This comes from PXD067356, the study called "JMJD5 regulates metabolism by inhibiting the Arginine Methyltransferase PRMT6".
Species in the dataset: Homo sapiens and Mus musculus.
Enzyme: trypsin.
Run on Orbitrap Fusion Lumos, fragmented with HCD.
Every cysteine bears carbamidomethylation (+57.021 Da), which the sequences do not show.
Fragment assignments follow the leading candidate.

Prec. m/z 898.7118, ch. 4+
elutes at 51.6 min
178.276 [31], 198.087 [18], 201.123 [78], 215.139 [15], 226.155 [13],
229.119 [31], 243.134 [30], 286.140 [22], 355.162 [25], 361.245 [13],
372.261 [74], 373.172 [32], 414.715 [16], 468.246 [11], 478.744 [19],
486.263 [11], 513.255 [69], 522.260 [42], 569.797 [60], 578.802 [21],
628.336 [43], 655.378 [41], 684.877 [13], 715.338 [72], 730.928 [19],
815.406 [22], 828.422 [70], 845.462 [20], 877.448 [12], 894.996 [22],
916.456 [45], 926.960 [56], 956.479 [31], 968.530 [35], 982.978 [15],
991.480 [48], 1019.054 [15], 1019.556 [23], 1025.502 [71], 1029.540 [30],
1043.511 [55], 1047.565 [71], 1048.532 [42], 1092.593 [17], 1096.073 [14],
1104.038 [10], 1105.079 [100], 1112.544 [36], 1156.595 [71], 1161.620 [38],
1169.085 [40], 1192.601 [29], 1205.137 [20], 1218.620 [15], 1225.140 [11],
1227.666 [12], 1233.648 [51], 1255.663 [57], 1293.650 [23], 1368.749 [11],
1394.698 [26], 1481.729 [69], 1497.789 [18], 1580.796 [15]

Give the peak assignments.
372.261	y3
655.378	y6
815.406	y7
916.456	y8
1029.540	y9
1192.601	y10
1293.650	y11
1394.698	y12
1481.729	y13
1580.796	y14
926.960	y17^2
991.480	y18^2
1112.544	y20^2
1169.085	y21^2
1218.620	y22^2
486.263	b4
715.338	b6
828.422	b7
414.715	b7^2
956.479	b8
478.744	b8^2
1043.511	b9
522.260	b9^2
1156.595	b10
578.802	b10^2
1255.663	b11
628.336	b11^2
1368.749	b12
684.877	b12^2
1497.789	b13
1104.038	y20-NH3^2
1025.502	b9-H2O
513.255	b9-H2O^2
569.797	b10-H2O^2
1227.666	a11
201.123	internal SL
215.139	internal IT
226.155	internal PK
229.119	internal DI
243.134	internal LE

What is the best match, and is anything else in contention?
RITDNDIQSLVLEIEGTNVSTTYITCPADPKK, probability 99%